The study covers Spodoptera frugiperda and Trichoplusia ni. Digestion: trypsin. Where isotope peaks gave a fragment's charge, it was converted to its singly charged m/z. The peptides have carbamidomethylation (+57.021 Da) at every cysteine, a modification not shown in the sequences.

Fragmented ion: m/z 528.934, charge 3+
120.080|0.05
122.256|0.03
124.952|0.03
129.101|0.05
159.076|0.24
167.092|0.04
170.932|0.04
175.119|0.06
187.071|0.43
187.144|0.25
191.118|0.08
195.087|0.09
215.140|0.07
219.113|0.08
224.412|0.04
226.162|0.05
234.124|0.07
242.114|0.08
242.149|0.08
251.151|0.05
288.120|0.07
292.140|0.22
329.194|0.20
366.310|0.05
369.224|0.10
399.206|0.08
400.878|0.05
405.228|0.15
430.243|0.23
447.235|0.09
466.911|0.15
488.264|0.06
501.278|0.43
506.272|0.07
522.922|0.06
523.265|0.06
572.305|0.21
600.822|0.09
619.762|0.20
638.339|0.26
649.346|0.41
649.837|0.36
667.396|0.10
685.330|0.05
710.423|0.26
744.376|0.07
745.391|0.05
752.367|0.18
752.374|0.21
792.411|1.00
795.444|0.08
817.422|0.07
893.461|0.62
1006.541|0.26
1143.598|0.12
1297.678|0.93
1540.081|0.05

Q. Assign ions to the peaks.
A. y1 at 175.12, y3 at 329.19, y4 at 430.24, y5 at 501.28, y6 at 638.34, y8 at 792.41, y9 at 893.46, y9++ at 447.24, y10 at 1006.54, y11 at 1143.60, y11++ at 572.31, y12++ at 600.82, y13 at 1297.68, y13++ at 649.35, y14+++ at 466.91, b2 at 187.07, b3 at 288.12, a2 at 159.08, precursor-NH3+++ at 523.27, int. GH-CO at 167.09, int. IT-CO at 187.14, int. GH at 195.09, int. IT at 215.14, int. HI at 251.15, int. PGH at 292.14, int. PGHI at 405.23, int. PGHIT at 506.27

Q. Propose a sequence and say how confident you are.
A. {"DATPGHITPGHATPGR": "99%"}